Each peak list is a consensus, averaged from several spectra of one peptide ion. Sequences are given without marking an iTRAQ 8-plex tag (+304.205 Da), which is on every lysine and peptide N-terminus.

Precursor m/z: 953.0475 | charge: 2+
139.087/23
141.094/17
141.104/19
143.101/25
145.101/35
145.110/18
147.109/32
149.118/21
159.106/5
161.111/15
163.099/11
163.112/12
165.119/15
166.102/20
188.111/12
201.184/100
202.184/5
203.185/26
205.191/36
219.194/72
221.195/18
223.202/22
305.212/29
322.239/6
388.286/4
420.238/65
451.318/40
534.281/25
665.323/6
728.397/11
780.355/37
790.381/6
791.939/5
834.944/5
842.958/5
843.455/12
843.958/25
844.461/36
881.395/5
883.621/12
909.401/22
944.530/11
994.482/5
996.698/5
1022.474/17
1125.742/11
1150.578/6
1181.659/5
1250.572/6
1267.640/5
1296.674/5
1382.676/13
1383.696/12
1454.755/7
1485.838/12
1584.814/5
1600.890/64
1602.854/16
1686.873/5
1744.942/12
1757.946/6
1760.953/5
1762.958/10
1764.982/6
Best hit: DNMDELKK
Confidence in the match: secure
Mods: only the fixed ones; Molecular formula: C61[13C]21H141N20[15N]3O25S; Monoisotopic mass: 1904.0805 Da; Residues the ladder does not order: none
Identified fragments:
139.087/23 <?>
141.094/17 <?>
141.104/19 <?>
143.101/25 <?>
145.101/35 <?>
145.110/18 <?>
147.109/32 <?>
149.118/21 <?>
159.106/5 <?>
161.111/15 <?>
163.099/11 <?>
163.112/12 <?>
165.119/15 <?>
166.102/20 <?>
188.111/12 <?>
201.184/100 <?>
202.184/5 <?>
203.185/26 <?>
205.191/36 <?>
219.194/72 <?>
221.195/18 <?>
223.202/22 <?>
305.212/29 <whole tag>
322.239/6 <?>
388.286/4 <?>
420.238/65 <b1>
451.318/40 <y1>
534.281/25 <b2>
665.323/6 <b3>
728.397/11 <?>
780.355/37 <b4>
790.381/6 <?>
791.939/5 <?>
834.944/5 <?>
842.958/5 <?>
843.455/12 <?>
843.958/25 <?>
844.461/36 <?>
881.395/5 <a5>
883.621/12 <y2>
909.401/22 <b5>
944.530/11 <prec-NH3++>
994.482/5 <a6>
996.698/5 <y3>
1022.474/17 <b6>
1125.742/11 <y4>
1150.578/6 <?>
1181.659/5 <?>
1250.572/6 <?>
1267.640/5 <?>
1296.674/5 <?>
1382.676/13 <?>
1383.696/12 <?>
1454.755/7 <b7>
1485.838/12 <y7>
1584.814/5 <?>
1600.890/64 <?>
1602.854/16 <?>
1686.873/5 <?>
1744.942/12 <?>
1757.946/6 <?>
1760.953/5 <?>
1762.958/10 <?>
1764.982/6 <?>

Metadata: The sample originates from Escherichia coli. The spectra were recorded with HCD fragmentation.